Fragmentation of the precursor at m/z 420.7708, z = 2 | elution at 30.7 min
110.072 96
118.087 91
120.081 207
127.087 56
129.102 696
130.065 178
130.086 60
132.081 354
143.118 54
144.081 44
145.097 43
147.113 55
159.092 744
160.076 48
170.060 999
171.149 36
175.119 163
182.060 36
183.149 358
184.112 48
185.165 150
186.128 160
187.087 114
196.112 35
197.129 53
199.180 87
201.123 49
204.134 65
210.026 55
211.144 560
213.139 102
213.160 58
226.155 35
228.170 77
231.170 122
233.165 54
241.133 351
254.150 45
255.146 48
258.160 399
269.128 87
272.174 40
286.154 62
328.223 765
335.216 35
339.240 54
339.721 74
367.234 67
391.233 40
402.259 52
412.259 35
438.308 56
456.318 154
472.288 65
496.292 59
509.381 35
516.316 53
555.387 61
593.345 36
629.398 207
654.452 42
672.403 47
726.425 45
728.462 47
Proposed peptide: WVVKPLV
Certainty: 0.99
Molecular formula: C43H69N9O8
Precursor mass error: +0.2 ppm
Intensity explained: 30%
Bond coverage: 6 of 6
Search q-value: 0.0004
Peak annotations:
118.087	y1
159.092	imm. W
213.160	y2-H2O
231.170	y2
258.160	a2
286.154	b2
328.223	y3
339.240	int(KPL)
412.259	precursor-NH3++
438.308	y4-H2O
456.318	y4
496.292	b4-NH3
555.387	y5
593.345	b5-NH3
654.452	y6

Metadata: This one is from Methylomonas sp. Conditions of this sample: strain: DH-1; material: cells; medium: nitrate mineral salts medium with 20% methane. Proteolysis was carried out with trypsin. These are HCD spectra acquired on Q Exactive Plus.